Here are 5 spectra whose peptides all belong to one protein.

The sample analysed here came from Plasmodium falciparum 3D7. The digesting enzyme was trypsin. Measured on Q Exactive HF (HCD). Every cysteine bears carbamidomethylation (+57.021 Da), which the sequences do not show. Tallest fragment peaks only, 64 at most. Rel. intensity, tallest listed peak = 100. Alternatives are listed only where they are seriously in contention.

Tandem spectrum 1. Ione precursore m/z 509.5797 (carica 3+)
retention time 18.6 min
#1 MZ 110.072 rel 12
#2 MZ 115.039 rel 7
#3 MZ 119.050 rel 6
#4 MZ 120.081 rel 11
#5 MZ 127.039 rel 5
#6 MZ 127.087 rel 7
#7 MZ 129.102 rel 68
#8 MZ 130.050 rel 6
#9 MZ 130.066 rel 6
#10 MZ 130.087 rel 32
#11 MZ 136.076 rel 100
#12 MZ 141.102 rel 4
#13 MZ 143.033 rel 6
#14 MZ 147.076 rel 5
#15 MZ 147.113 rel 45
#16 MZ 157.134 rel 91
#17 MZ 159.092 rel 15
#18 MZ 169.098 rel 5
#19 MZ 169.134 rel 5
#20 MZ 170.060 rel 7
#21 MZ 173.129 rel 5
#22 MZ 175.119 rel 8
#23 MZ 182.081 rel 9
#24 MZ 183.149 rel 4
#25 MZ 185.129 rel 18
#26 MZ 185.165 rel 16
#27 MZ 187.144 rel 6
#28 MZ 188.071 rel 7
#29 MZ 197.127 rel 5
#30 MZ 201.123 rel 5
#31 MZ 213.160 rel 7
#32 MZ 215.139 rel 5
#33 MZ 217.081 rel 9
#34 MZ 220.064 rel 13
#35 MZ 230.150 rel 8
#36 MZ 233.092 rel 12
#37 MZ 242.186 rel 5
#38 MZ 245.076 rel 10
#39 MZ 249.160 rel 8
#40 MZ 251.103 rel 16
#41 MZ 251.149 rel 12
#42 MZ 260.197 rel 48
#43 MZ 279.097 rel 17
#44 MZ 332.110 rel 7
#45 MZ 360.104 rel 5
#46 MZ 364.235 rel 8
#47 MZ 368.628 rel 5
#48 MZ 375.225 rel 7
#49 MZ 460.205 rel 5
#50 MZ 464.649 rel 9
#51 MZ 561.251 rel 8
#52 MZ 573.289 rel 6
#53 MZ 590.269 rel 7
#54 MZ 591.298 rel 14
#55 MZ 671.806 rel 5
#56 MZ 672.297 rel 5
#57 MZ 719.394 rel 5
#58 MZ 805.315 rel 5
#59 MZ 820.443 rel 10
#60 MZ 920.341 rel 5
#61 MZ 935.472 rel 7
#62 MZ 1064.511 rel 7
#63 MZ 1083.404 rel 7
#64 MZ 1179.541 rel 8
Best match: ALYDEDTKTDDLK - 99%
Identified fragments: 136.08 = Y immonium; 157.13 = a2; 129.10 = y1-H2O; 260.20 = y2; 147.11 = y1; 130.09 = y1-NH3; 185.13 = b2; 279.10 = internal YD; 251.10 = internal YD-CO; 591.30 = y5; 820.44 = y7; 245.08 = internal DE; 217.08 = internal DT; 230.15 = internal TK; 1179.54 = y10; 375.23 = y3; 590.27 = y10^2; 1064.51 = y9; 935.47 = y8; 332.11 = internal TDD; 573.29 = y5-H2O; 671.81 = y11^2; 242.19 = y2-H2O; 360.10 = internal DED; 719.39 = y6; 460.21 = b8-NH3^2

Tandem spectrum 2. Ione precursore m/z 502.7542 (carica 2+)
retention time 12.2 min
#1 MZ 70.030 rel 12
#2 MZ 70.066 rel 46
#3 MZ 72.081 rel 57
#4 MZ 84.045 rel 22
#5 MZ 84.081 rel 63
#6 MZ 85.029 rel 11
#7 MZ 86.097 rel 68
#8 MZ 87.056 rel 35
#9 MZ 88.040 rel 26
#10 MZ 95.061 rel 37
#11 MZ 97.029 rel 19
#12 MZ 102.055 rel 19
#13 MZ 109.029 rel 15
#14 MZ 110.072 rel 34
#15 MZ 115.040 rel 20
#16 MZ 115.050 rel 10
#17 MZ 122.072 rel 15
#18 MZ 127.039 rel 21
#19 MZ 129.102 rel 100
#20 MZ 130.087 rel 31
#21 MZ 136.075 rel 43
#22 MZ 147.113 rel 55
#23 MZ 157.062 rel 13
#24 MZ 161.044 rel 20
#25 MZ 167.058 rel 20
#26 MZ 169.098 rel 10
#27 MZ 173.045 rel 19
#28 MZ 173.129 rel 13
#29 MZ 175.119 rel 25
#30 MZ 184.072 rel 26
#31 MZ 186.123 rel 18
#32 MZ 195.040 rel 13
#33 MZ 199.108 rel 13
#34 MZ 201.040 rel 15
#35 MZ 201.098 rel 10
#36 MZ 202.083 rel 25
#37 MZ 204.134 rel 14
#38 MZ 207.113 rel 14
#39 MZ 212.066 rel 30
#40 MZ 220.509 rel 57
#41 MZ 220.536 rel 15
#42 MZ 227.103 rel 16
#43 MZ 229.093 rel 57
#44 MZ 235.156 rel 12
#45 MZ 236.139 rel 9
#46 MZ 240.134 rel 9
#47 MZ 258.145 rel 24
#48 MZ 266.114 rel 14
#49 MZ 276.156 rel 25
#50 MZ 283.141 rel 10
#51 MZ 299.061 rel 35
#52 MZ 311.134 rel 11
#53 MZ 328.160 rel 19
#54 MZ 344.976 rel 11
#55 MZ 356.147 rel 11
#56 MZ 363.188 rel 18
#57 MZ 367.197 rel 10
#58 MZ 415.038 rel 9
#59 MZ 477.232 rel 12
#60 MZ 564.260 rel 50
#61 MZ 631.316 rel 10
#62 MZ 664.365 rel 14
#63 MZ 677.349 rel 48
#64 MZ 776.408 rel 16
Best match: NNVLSNSEK - 99%
Identified fragments: 129.10 = y1-H2O; 86.10 = L/I immonium; 84.08 = K-NH3 immonium; 72.08 = V immonium; 229.09 = b2; 147.11 = y1; 564.26 = y5; 677.35 = y6; 87.06 = a1; 130.09 = y1-NH3; 212.07 = b2-NH3; 276.16 = y2; 258.15 = y2-H2O; 84.05 = E-H2O immonium; 102.06 = E immonium; 328.16 = b3; 363.19 = y3; 776.41 = y7; 477.23 = y4; 311.13 = b3-NH3; 201.10 = a2

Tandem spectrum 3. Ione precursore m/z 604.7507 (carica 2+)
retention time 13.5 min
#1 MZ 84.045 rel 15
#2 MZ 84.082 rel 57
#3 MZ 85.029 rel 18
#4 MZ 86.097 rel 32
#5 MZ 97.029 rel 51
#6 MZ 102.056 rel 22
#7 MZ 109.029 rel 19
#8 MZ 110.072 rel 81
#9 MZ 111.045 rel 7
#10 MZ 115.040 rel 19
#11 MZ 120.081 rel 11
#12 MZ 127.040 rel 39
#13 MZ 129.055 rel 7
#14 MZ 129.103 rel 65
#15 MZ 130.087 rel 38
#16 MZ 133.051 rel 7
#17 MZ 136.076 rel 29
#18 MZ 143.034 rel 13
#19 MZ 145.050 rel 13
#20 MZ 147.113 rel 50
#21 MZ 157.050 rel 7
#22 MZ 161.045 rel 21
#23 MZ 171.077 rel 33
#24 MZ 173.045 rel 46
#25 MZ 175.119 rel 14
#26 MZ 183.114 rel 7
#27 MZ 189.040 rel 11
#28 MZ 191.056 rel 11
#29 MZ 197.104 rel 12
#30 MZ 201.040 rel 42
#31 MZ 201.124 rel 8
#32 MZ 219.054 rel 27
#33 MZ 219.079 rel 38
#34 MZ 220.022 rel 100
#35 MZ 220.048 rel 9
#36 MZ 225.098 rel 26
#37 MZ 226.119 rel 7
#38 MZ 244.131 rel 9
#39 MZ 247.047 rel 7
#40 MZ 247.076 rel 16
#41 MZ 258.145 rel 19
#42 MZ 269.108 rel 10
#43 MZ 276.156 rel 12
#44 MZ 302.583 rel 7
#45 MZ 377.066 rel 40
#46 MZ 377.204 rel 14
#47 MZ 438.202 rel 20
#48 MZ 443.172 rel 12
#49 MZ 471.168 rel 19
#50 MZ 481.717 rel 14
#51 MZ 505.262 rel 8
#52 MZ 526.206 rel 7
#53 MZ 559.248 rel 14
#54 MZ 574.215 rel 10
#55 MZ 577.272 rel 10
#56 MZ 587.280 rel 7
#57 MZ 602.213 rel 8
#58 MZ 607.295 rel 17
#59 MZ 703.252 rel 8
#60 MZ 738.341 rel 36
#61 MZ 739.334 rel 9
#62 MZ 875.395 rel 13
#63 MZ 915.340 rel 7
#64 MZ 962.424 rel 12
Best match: DMSHMTETEK - 99%
Identified fragments: 110.07 = H immonium; 129.10 = y1-H2O; 84.08 = K-NH3 immonium; 147.11 = y1; 130.09 = y1-NH3; 219.08 = a2; 738.34 = y6; 102.06 = E immonium; 438.20 = y7^2; 258.15 = y2-H2O; 471.17 = b4; 607.30 = y5; 247.08 = b2; 84.05 = E-H2O immonium; 377.20 = y3; 481.72 = y8^2; 875.40 = y7; 443.17 = a4; 276.16 = y2; 962.42 = y8; 574.22 = a5; 703.25 = b6; 602.21 = b5; 915.34 = b8-H2O

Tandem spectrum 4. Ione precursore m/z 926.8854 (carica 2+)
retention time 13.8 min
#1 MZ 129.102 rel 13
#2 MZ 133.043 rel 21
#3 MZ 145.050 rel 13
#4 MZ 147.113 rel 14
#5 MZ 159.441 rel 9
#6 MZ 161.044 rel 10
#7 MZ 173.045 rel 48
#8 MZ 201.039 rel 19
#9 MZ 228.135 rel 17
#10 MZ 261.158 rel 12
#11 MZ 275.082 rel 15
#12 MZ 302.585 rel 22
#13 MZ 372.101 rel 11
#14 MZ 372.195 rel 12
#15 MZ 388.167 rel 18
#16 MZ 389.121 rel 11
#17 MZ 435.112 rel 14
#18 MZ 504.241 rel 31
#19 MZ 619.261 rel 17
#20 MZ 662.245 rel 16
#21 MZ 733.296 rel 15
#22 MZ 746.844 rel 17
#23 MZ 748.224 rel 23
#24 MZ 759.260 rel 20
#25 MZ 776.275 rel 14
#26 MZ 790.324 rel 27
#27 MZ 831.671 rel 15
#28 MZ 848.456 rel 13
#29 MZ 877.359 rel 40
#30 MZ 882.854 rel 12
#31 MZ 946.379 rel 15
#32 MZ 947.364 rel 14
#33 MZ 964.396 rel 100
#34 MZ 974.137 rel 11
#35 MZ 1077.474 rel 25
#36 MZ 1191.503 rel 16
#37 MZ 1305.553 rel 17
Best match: LNCCNNISSGNDNENK - 99%
Identified fragments: 964.40 = y9; 877.36 = y8; 504.24 = y4; 790.32 = y7; 1077.47 = y10; 133.04 = C(cam) immonium; 759.26 = b6-NH3; 388.17 = b3; 619.26 = y5; 228.14 = b2; 1305.55 = y12; 662.25 = b5; 1191.50 = y11; 946.38 = y9-H2O; 733.30 = y13^2; 947.36 = y9-NH3; 147.11 = y1; 776.28 = b6; 435.11 = internal NCC; 129.10 = y1-H2O; 261.16 = y2; 372.20 = y3-H2O; 389.12 = internal CNN

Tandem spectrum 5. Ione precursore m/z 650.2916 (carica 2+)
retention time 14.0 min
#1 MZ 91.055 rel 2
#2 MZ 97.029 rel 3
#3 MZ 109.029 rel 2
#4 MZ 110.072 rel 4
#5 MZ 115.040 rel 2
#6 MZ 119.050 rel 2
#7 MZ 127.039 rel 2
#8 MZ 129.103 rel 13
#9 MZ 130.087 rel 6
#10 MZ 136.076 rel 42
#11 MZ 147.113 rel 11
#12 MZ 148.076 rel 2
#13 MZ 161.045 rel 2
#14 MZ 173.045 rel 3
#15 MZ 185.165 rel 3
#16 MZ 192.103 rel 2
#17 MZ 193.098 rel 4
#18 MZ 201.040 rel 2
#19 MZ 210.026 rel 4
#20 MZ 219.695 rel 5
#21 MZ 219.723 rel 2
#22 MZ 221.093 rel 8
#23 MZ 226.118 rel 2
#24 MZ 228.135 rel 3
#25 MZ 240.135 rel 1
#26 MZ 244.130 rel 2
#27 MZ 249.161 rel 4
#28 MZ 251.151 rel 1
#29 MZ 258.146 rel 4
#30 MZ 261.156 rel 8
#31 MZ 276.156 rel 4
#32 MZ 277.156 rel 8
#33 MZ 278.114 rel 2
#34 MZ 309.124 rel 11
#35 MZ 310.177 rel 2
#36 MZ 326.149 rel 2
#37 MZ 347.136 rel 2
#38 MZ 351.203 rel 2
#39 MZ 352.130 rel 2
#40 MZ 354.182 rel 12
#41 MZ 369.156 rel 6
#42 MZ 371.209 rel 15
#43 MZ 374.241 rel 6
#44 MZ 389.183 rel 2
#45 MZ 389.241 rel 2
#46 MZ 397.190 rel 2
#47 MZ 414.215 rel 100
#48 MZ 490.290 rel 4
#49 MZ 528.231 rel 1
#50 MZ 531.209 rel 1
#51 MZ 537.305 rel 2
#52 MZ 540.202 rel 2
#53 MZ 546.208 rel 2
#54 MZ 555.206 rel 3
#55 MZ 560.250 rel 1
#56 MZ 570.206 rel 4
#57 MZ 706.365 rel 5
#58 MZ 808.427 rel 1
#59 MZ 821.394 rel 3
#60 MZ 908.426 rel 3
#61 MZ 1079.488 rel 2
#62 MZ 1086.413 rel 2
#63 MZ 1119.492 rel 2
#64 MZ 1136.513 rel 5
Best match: YGGNSDSETIEK - 99%
Identified fragments: 136.08 = Y immonium; 129.10 = y1-H2O; 147.11 = y1; 221.09 = b2; 130.09 = y1-NH3; 1136.51 = y11; 706.37 = y6; 258.15 = y2-H2O; 490.29 = y4; 193.10 = a2; 276.16 = y2; 908.43 = y8; 821.39 = y7; 389.24 = y3; 278.11 = b3; 1079.49 = y10; 1119.49 = y11-NH3; 560.25 = y11-NH3^2

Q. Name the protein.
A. Uncharacterized protein (PF3D7_0520800, A0A5K1K8L5).